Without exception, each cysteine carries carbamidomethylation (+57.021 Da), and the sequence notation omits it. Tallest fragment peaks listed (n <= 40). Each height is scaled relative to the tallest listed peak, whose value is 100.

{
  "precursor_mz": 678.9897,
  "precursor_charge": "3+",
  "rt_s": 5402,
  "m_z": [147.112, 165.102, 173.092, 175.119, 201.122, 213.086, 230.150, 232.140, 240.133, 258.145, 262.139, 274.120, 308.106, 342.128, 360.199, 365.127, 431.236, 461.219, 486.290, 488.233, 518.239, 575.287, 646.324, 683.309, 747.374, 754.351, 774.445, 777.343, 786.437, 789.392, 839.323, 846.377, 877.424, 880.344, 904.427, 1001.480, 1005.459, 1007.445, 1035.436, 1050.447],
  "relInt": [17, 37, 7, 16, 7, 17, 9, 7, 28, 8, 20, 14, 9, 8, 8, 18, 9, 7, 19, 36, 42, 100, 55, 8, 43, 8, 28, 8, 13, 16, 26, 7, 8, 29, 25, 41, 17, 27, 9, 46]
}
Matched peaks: 175.119 = y(1), 232.140 = y(2), 360.199 = y(3), 431.236 = y(4), 575.287 = y(6), 646.324 = y(7), 747.374 = y(8), 1005.459 = y(10), 683.309 = b(7)-NH3, 754.351 = b(8)-NH3
Candidates:
#1 WAGNSLAASTAEETAGSAQGR (good, 90%)
Mods: none
Molecular formula: C83H131N27O33
Calculated monoisotopic mass: 2033.9403 Da
Precursor error: +3.4 ppm
Backbone bonds with an ion: 8 of 20
Order not fixed by the main ion series: W1-A11, G16-S17

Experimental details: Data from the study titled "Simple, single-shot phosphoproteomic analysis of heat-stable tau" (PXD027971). Species listed for the study: Macaca mulatta and Rattus norvegicus. The sample: material: dorsolateral prefrontal cortex; time: 28.6 years of age; age group: aged; extract: heat-stable fraction, total lysate (unenriched). Proteolysis was carried out with trypsin. Acquisition instrument: Q Exactive.